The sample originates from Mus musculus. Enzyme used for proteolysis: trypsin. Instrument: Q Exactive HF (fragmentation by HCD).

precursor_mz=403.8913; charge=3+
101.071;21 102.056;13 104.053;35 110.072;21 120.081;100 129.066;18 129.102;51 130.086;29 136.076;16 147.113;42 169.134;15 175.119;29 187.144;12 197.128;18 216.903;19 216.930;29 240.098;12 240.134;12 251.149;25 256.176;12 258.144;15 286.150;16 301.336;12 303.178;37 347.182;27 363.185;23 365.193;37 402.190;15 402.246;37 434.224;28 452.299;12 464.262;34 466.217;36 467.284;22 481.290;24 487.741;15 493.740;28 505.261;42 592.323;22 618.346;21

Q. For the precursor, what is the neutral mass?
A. M = (m/z − 1.00728) × 3 = 1208.652 Da.

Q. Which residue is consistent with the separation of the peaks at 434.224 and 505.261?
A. The residue mass of alanine (A) is 71.037, which matches the gap of 71.037.

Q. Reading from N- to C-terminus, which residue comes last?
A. K, lysine.

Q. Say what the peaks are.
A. 129.10 [y1-H2O], 147.11 [y1], 505.26 [y5], 365.19 [b3], 464.26 [b4], 130.09 [y1-NH3], 434.22 [y4], 347.18 [b3-H2O], 251.15 [b2], 363.19 [y3], 592.32 [b5], 110.07 [imm H], 101.07 [imm Q], 618.35 [y6], 258.14 [y2-H2O], 102.06 [imm E]

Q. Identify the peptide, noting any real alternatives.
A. HLNVQIAASEK, near certain

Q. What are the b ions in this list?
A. b2, b3, b4 and b5.

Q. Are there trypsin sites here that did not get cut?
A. No missed cleavages.

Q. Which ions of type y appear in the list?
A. y1, y3, y4, y5 and y6.